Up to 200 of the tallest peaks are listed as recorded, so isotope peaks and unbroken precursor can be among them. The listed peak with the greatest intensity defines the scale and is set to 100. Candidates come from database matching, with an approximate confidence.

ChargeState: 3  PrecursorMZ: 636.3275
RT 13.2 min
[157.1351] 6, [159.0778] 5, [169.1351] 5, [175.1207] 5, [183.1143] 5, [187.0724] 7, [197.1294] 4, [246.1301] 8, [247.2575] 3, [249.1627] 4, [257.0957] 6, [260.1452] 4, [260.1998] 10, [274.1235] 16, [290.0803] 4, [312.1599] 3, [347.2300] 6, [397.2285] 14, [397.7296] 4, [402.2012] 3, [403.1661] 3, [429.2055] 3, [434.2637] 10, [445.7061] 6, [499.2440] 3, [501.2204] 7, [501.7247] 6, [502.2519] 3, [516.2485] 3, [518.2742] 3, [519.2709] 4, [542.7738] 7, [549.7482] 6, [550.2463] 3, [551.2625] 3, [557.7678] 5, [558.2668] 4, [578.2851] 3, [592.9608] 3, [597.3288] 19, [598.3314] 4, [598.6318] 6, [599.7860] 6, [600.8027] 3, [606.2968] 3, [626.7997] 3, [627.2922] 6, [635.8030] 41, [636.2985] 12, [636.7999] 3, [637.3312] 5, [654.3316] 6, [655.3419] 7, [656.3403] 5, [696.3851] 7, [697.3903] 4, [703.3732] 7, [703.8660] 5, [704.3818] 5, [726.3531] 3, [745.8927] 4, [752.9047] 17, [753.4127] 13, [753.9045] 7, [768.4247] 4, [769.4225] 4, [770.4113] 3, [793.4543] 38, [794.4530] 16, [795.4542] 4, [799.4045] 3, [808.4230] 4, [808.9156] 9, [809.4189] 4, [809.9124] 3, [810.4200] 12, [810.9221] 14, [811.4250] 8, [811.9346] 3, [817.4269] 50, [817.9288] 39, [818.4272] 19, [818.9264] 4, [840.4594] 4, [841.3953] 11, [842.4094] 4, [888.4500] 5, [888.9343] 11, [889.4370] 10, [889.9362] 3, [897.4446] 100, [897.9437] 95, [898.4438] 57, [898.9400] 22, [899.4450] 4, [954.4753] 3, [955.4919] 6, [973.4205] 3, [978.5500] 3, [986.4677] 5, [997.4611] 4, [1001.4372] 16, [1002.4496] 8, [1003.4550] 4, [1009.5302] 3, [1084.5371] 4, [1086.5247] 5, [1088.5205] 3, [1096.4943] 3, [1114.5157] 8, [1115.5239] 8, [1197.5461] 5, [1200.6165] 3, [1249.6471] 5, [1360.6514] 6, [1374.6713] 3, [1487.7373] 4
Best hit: IC(cam)EVRPC(pam)GQPVYSSLK (prob. 70%)
Observed mass: 1905.961 Da
Interpreted peaks:
mz,ion
260.1998,y2
347.2300,y3
434.2637,y4
597.3288,y5
696.3851,y6
793.4543,y7
397.2285,y7++
978.5500,y9
1249.6471,y11
703.3732,y12++
752.9047,y13++
817.4269,y14++
897.4446,y15++
598.6318,y15+++
274.1235,b2
403.1661,b3
986.4677,b8
1114.5157,b9
557.7678,b9++
606.2968,b10++
808.4230,y14-H2O++
808.9156,y14-NH3++
888.4500,y15-H2O++
888.9343,y15-NH3++
1096.4943,b9-H2O
246.1301,a2
1086.5247,a9
169.1351,int(PV-CO)
197.1294,int(PV)
290.0803,int(C(cam)E)
397.7296,y7++ isotope
558.2668,b9++ isotope
598.3314,y5 isotope
697.3903,y6 isotope
753.4127,y13++ isotope
794.4530,y7 isotope
795.4542,y7 2nd isotope
809.4189,y14-NH3++ isotope
817.9288,y14++ isotope
818.4272,y14++ 2nd isotope
818.9264,y14++ 3rd isotope
889.4370,y15-NH3++ isotope
889.9362,y15-NH3++ 2nd isotope
897.9437,y15++ isotope
898.4438,y15++ 2nd isotope
898.9400,y15++ 3rd isotope
1115.5239,b9 isotope

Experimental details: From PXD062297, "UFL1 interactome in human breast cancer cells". Source organism: Homo sapiens. Conditions of this sample: strain: MDA-MB-231; material: cells; genotype: stable expression of Flag-UFL1; treatment: MG132; anti-Flag pull-down of Flag-UFL1; time: 6 h MG132; extract: anti-Flag immunoprecipitate, in-gel tryptic digest. Protease: trypsin. Instrument and fragmentation method: Q Exactive, HCD.